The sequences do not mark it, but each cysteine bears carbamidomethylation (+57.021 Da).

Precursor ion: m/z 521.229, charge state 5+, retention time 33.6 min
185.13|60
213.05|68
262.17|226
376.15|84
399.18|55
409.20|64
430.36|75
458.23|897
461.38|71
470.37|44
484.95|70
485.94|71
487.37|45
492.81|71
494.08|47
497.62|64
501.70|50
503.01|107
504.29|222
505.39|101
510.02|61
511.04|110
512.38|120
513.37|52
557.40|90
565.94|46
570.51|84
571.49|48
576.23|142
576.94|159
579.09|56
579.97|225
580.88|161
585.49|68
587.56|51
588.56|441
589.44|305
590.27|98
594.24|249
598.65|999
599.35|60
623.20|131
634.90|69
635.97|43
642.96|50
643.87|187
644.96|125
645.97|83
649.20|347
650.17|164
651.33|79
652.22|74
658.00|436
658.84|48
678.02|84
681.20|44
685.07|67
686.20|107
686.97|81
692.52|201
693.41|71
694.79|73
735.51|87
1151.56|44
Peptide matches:
1. IVADEEEHIDYLETQLELM[Oxidation]DK, carrying an iron(III) ion in place of three protons (+52.911 Da) at an undetermined site - probable
Source protein: Bacterioferritin BfrA (bfr, P9WPQ9)
Peak annotations:
185.13|60 a(2)
213.05|68 b(2)
262.17|226 y(2)
376.15|84 ?
399.18|55 b(4)
409.20|64 y(3)
430.36|75 ?
458.23|897 ?
461.38|71 ?
470.37|44 ?
484.95|70 ?
485.94|71 ?
487.37|45 ?
492.81|71 ?
494.08|47 ?
497.62|64 ?
501.70|50 ?
503.01|107 ?
504.29|222 y(4)-H2O
505.39|101 y(4)-H2O iso1
510.02|61 ?
511.04|110 ?
512.38|120 ?
513.37|52 ?
557.40|90 ?
565.94|46 ?
570.51|84 ?
571.49|48 ?
576.23|142 b(10) 2+
576.94|159 ?
579.09|56 ?
579.97|225 ?
580.88|161 ?
585.49|68 ?
587.56|51 ?
588.56|441 y(9) 2+
589.44|305 ?
590.27|98 ?
594.24|249 ?
598.65|999 ?
599.35|60 ?
623.20|131 ?
634.90|69 ?
635.97|43 ?
642.96|50 ?
643.87|187 ?
644.96|125 ?
645.97|83 ?
649.20|347 y(15) 3+ or b(11)-H2O 2+
650.17|164 ?
651.33|79 ?
652.22|74 ?
658.00|436 b(11) 2+
658.84|48 ?
678.02|84 ?
681.20|44 ?
685.07|67 ?
686.20|107 ?
686.97|81 ?
692.52|201 y(16) 3+
693.41|71 ?
694.79|73 ?
735.51|87 y(17) 3+
1151.56|44 b(10)

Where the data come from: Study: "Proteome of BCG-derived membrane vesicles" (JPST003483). The sample comes from Mycobacterium tuberculosis variant bovis BCG. Sample conditions: strain: BCG; material: membrane vesicles; extract: SDS-PAGE in-gel tryptic digest. Enzyme: trypsin. The instrument used was LTQ Orbitrap Velos Pro. Fragment tolerance: 0.5 m/z.